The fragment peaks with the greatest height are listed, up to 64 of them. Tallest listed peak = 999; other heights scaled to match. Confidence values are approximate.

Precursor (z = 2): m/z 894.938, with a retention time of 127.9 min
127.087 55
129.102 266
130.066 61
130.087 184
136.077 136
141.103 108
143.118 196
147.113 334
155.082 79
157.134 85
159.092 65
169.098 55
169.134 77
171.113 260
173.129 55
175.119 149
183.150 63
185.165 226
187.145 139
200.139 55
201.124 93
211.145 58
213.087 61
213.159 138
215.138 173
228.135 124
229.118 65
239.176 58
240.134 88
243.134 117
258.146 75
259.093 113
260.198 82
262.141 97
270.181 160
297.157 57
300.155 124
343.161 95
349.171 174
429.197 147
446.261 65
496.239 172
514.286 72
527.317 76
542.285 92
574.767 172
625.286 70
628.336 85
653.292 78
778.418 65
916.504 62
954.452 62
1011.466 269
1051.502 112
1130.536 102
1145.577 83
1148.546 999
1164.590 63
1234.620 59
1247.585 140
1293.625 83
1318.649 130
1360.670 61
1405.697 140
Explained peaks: 147.113 y1, 262.141 y2, 349.171 y3, 496.239 y4, 625.286 y5, 954.452 y8, 1011.466 y9, 574.767 y10^2+, 1247.585 y11, 1360.670 y12, 171.113 b2, 300.155 b3, 429.197 b4, 542.285 b5, 778.418 b7, 1051.502 b10, 1164.590 b11, 1293.625 b12, 129.102 y1-H2O, 130.087 y1-NH3, 143.118 a2, 514.286 a5
Proposed sequence: GLEELVHGSELEFSDK
Confidence: 99%
Formula: C78H121N19O29 | Intensity explained: 40% | Cleavages seen: 13 of 15 | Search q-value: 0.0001 | Order not shown by the fragments: G1-L2, S9-E10

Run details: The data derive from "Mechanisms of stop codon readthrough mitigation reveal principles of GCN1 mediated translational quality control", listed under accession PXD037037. Species listed for the study: Caenorhabditis elegans and Homo sapiens. The enzyme used for digestion was trypsin. MS instrument: Q Exactive HF | fragmentation: HCD.